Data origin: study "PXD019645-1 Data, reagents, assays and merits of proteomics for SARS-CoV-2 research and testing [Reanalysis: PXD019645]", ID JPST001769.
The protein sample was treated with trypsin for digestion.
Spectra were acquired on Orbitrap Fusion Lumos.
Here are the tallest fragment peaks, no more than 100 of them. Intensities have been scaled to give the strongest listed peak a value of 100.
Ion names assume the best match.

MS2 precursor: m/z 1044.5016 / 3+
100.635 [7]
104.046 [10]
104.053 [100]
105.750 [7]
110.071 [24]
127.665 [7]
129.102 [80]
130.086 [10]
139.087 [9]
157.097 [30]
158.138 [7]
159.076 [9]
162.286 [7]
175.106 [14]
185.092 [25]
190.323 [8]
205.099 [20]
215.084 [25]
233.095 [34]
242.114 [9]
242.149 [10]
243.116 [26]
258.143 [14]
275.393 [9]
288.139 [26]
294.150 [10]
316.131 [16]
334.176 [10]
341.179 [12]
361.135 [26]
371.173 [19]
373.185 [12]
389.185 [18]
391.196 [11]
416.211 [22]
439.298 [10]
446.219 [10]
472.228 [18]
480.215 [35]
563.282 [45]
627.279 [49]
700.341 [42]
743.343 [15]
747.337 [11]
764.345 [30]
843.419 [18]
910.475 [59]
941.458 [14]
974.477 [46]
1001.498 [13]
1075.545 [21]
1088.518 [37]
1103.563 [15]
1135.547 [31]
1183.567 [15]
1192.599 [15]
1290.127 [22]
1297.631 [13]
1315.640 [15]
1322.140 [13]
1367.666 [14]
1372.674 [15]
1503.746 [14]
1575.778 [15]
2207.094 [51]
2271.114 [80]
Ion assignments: immonium M = 104.05, a2 = 129.10, y8-CH4SO = 910.48, y5 = 627.28, y8 = 974.48, y5-CH4SO = 563.28, y6-CH4SO = 700.34, y9 = 1088.52, y4 = 480.22, int MT = 233.10, y20^2 = 1135.55, y6 = 764.35, b2 = 157.10, int TGSD = 361.14, b3 = 288.14, int MT-H2O = 215.08, immonium H = 110.07, y4-CH4SO = 416.21, int MT-CO = 205.10, b4-H2O = 371.17, b5-H2O = 472.23, b4 = 389.19, y21-NH3^2 = 1183.57, y11 = 1315.64, y11-H2O = 1297.63, int GFSV = 391.20, y1-NH3 = 130.09, y2 = 294.15, int FSV = 334.18, int IQ = 242.15, int TG = 159.08, b2-H2O = 139.09
Peptide candidates:
#1 GVMTTGSDIGFSVIQAHDVQNPLHFGEM(+15.99)K (90%)
Formula: C136H211N37O44S2 | Observed mass: 3130.483 Da | Order not fixed by the main ion series: G1-V2, T5-I9, G10-D18, V19-Q20, P22-L23, G26-E27, M28-K29